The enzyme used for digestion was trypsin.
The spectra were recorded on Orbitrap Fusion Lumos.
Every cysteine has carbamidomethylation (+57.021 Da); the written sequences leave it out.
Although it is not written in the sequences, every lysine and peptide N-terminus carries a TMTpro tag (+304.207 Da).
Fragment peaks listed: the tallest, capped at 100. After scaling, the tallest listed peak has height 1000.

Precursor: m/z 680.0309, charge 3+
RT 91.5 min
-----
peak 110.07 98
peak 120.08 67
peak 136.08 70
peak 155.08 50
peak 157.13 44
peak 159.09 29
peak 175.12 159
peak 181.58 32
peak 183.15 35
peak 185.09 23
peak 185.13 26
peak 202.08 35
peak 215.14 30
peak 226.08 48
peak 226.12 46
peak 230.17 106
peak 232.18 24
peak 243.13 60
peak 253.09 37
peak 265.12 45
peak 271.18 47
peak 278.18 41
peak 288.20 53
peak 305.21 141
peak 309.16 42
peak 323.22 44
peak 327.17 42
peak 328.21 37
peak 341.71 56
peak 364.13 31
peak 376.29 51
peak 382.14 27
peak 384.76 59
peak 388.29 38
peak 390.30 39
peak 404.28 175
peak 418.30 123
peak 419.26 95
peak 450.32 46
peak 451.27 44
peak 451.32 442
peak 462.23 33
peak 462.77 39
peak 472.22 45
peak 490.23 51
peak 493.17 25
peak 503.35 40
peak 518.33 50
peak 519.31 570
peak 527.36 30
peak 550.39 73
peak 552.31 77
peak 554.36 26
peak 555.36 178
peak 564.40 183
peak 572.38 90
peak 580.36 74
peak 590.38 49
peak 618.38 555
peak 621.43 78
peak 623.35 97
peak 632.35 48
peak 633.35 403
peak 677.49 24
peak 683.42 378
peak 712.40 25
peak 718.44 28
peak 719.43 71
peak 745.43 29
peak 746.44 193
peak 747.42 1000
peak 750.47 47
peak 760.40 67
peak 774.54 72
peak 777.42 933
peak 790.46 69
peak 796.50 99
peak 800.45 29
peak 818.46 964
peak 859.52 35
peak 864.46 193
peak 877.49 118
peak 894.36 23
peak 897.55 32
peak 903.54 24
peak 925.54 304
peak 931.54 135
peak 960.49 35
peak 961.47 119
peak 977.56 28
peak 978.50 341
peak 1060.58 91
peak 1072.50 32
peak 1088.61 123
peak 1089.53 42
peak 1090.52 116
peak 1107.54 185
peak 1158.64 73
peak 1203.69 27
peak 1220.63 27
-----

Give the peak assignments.
* 136.08 = immonium Y
* 155.08 = PG internal
* 157.13 = AL-CO internal
* 175.12 = y1
* 185.09 = SP internal
* 185.13 = AL internal
* 202.08 = NS internal
* 215.14 = LE-CO internal
* 226.12 = PGA internal
* 243.13 = LE internal
* 265.12 = TY internal
* 271.18 = y2-NH3
* 288.20 = y2
* 305.21 = whole tag
* 327.17 = PGAT internal
* 376.29 = a1
* 404.28 = b1
* 451.27 = y3
* 490.23 = PGATY internal
* 519.31 = b2
* 552.31 = y4
* 590.38 = a3
* 618.38 = b3
* 623.35 = y5
* 719.43 = a4
* 747.42 = b4
* 777.42 = y7
* 790.46 = a5
* 800.45 = b5-H2O
* 818.46 = b5
* 864.46 = y8
* 903.54 = a6
* 931.54 = b6
* 960.49 = y9-H2O
* 961.47 = y9-NH3
* 978.50 = y9
* 1060.58 = b7
* 1089.53 = y10-H2O
* 1090.52 = y10-NH3
* 1107.54 = y10
* 1220.63 = y11

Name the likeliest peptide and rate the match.
VDVEALENSPGATYIR, 99%
Apparently also in the isolation window: NVDLLSDM[+15.9949]VQEHDEPILK, 4+, precursor 680.62. Ions: y1 451.32, b2 518.33, y2 564.40, b3 633.35, y3 677.49, b4 746.44, y4 774.54, b5 859.52